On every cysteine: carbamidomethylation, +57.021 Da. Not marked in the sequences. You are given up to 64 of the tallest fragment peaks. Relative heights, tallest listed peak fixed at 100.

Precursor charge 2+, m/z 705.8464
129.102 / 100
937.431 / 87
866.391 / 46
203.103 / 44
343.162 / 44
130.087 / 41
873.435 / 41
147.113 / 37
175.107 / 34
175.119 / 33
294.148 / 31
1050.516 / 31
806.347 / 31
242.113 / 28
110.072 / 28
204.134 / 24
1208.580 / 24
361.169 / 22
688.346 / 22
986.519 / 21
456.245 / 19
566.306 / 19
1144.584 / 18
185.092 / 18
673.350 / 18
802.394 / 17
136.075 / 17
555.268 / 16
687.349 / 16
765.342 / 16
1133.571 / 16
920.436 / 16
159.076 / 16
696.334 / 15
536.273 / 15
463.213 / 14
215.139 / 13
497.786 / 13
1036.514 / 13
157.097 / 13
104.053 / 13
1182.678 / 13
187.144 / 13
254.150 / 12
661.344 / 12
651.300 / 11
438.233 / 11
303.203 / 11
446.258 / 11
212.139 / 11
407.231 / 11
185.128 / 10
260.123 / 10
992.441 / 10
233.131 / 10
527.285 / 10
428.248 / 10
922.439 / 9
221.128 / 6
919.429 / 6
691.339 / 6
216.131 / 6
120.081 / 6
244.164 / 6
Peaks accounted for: 147.113 y(1); 294.148 y(2); 407.231 y(3); 536.273 y(4); 651.300 y(5); 765.342 y(6); 866.391 y(7); 937.431 y(8); 1050.516 y(9); 1208.580 y(11); 203.103 b(2); 260.123 b(3); 361.169 b(4); 129.102 y(1)-18; 130.087 y(1)-17; 802.394 y(7)-64; 873.435 y(8)-64; 919.429 y(8)-18; 986.519 y(9)-64; 1144.584 y(11)-64; 185.092 b(2)-18; 242.113 b(3)-18; 343.162 b(4)-18; 456.245 b(5)-18; 527.285 b(6)-18; 175.107 a(2); 159.076 int TG; 185.128 int IA; 187.144 int TI-28; 215.139 int TI; 104.053 imm. M
What it could be: {"TTGTIATNDEIM[Oxidation]K": "90%"}
Modified residues: oxidation on M12 | Molecular formula: C57H99N15O24S | Theoretical neutral mass: 1409.6708 Da | Precursor error: +5.3 ppm | Explained intensity: 64% | Backbone bonds with an ion: 11 of 12 | Observed mass: 1409.678 Da

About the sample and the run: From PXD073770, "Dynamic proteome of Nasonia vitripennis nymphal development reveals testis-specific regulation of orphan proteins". Origin (species): Nasonia vitripennis. Enzymatic digestion was performed using trypsin. Acquisition was done on Q Exactive HF.